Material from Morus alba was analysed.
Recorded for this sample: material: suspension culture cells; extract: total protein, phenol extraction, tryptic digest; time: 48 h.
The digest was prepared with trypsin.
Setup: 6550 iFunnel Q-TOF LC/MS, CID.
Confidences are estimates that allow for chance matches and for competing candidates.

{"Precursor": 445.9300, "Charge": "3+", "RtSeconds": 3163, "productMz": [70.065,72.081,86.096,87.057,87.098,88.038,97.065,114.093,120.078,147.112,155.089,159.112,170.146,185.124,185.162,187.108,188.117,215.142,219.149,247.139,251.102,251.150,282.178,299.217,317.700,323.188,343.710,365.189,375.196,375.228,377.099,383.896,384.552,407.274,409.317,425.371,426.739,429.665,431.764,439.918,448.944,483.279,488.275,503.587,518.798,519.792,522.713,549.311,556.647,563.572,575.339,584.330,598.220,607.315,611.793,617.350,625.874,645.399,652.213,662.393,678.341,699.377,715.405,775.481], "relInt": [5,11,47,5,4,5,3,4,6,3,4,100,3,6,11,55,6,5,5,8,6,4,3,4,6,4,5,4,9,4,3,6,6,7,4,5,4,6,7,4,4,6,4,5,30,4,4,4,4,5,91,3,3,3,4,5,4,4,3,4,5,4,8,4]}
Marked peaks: a2 (159.112); y10²⁺ (575.339); b2 (187.108); immonium L/I (86.096); y9²⁺ (518.798); immonium V (72.081); y3 (375.196); y6 (715.405); y10³⁺ (383.896); y8²⁺ (483.279); internal LH (251.150); y4 (488.275); parent-H2O³⁺ (439.918); y7²⁺ (426.739); internal LHN (365.189); y5-NH3 (584.330); b3-H2O (282.178); y1 (147.112)
Candidate: SVIALHNLINNK (prob. 0.99)
Backbone bonds with an ion: 8 of 11
Observed mass: 1334.768 Da
Residues the ladder does not order: S1-V2, N7-L8